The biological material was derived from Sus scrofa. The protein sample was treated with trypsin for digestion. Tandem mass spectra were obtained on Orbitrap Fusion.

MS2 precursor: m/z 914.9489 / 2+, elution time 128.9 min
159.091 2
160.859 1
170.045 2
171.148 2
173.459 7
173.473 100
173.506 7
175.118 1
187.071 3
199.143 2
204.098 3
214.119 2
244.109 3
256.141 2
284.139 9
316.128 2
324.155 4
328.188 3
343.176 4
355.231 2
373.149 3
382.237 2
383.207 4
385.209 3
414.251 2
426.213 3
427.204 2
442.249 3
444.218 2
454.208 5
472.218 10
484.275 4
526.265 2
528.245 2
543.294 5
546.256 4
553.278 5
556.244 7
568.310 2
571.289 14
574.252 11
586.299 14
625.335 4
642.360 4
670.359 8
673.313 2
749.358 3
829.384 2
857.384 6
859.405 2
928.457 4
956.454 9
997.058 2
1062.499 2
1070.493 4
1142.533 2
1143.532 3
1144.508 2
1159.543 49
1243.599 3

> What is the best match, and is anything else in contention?
VVEWGVPPESYPWVNA
How sure: confident

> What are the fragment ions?
1159.543 [y10] | 571.289 [b5] | 586.299 [y5] | 574.252 [int(PPESY)] | 472.218 [y4-NH3] | 670.359 [b6] | 553.278 [b5-H2O] | 543.294 [a5] | 383.207 [int(PWV)] | 343.176 [int(WGV)] | 642.360 [a6] | 324.155 [int(PPE)] | 373.149 [int(EWG)] | 1243.599 [b11] | 749.358 [y6] | 187.071 [y2-NH3] | 328.188 [b3] | 204.098 [y2] | 1143.532 [y10-NH3+i] | 159.091 [imm(W)] | 1062.499 [y9] | 1142.533 [y10-NH3] | 171.148 [a2] | 199.143 [b2]

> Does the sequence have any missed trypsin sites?
No.

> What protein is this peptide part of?
Carbonyl reductase [NADPH] 1 (CBR1, Q28960), residues 274 to 289; the same sequence is also encoded elsewhere (other genes: 2).